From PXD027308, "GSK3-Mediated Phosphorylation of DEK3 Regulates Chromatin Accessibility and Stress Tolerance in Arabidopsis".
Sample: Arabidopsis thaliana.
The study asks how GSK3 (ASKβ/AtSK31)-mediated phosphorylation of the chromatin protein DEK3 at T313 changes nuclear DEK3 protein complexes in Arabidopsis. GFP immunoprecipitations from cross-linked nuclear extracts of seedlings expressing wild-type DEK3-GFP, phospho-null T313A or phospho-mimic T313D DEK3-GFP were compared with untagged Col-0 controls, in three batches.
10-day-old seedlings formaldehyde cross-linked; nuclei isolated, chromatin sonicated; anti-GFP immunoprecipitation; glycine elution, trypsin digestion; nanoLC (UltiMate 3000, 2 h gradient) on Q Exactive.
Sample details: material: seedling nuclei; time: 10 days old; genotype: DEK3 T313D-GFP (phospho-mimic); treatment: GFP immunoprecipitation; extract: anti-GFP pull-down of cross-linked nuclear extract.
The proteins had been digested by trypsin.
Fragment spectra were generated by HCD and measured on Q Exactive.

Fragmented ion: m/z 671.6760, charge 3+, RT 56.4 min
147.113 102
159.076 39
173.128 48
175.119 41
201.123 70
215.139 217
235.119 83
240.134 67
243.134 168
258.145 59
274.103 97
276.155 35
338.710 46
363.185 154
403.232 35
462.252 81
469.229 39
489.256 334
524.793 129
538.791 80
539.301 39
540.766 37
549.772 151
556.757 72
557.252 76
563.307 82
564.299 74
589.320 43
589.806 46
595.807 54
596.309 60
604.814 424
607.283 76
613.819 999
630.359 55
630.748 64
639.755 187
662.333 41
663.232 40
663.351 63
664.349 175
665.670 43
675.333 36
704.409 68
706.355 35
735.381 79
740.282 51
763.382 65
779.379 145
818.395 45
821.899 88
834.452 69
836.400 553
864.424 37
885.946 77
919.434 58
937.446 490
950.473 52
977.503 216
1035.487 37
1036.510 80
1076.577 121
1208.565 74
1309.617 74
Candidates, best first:
  LEKPHVTGDVTGDTTVSEK - 99%
Chemical formula: C85H141N23O33
Calculated mass: 2012.0062 Da
Mass error: -0.0 ppm
Share of listed intensity explained: 57%
Bonds covered: 15 of 18
Neutral mass: 2012.006 Da
Residues the ladder does not order: P4-V6, G8-D9
Interpreted peaks: 836.400 [y_8] | 937.446 [y_9] | 489.256 [b_9²⁺] | 215.139 [a_2] | 977.503 [b_9] | 664.349 [y_6] | 243.134 [b_2] | 363.185 [y_3] | 779.379 [y_7] | 1076.577 [b_10] | 147.113 [y_1] | 274.103 [internal TGD] | 821.899 [y_16²⁺] | 235.119 [internal PH] | 563.307 [y_5] | 462.252 [y_4] | 538.791 [b_10²⁺] | 1036.510 [y_10] | 885.946 [y_17²⁺] | 607.283 [internal PHVTGD] | 1208.565 [y_12] | 1309.617 [y_13] | 201.123 [internal VT] | 704.409 [b_6] | 258.145 [y_2-H2O] | 919.434 [y_9-H2O] | 950.473 [y_18²⁺] | 173.128 [internal VT-CO] | 818.395 [y_8-H2O] | 665.670 [prec-H2O³⁺] | 589.320 [b_11²⁺] | 159.076 [internal TG] | 469.229 [y_9²⁺] | 675.333 [b_13²⁺] | 276.155 [y_2] | 403.232 [b_7²⁺]